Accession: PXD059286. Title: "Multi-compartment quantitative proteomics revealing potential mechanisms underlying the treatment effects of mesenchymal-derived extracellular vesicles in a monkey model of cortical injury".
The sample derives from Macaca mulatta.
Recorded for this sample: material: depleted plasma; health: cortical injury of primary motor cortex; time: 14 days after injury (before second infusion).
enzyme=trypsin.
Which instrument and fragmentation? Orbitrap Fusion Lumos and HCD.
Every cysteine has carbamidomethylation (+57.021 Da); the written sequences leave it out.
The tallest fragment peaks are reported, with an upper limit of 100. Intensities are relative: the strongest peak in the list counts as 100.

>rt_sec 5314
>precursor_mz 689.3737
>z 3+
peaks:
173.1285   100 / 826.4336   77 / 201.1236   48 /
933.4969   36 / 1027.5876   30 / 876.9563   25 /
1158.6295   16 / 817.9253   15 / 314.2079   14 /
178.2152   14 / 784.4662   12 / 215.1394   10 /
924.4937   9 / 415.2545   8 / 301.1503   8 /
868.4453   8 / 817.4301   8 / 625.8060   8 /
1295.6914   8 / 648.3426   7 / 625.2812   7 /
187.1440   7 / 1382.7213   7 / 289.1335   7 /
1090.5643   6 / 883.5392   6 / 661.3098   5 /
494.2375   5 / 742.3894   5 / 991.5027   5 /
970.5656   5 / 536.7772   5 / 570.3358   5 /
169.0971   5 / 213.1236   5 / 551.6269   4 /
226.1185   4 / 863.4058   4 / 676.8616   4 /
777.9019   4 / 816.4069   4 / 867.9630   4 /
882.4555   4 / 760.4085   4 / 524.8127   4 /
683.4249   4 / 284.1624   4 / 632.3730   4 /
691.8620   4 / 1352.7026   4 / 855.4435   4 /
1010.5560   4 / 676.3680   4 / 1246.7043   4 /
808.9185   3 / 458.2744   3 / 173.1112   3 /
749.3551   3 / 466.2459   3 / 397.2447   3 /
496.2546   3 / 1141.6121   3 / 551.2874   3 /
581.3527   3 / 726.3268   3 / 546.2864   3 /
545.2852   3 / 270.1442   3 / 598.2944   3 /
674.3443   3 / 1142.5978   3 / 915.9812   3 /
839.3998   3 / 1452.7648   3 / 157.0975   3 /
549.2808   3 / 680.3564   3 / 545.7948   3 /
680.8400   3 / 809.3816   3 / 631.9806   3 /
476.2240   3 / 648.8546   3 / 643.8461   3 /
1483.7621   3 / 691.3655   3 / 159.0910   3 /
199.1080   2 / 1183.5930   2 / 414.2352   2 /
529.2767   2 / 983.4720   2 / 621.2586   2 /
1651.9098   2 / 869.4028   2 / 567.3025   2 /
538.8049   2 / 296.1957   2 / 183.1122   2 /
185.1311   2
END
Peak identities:
301.1503  y3
414.2352  y4
570.3358  y5
683.4249  y6
784.4662  y7
883.5392  y8
970.5656  y9
1027.5876  y10
1158.6295  y11
1295.6914  y12
648.3426  y12++
1382.7213  y13
691.8620  y13++
1483.7621  y14
742.3894  y14++
777.9019  y15++
826.4336  y16++
876.9563  y17++
933.4969  y18++
201.1236  b2
314.2079  b3
415.2545  b4
1010.5560  y10-NH3
1141.6121  y11-NH3
817.4301  y16-H2O++
868.4453  y17-NH3++
924.4937  y18-H2O++
183.1122  b2-H2O
296.1957  b3-H2O
397.2447  b4-H2O
173.1285  a2
169.0971  internal PA
187.1440  internal LT-CO
199.1080  internal TP
215.1394  internal LT
270.1442  internal TPA
494.2375  internal PATSH
817.9253  y16-H2O++ iso1
Top hit: TVLTPATSHMGSVTIRIPAN
Probability: 99%
Close rivals: none in contention
Mods: none
Monoisotopic mass: 2065.0990 Da
Bond coverage: 16 of 19
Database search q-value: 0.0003
Observed mass: 2065.099 Da
Termini: one end was not made by the enzyme
Order not shown by the fragments: T1-V2, P18-N20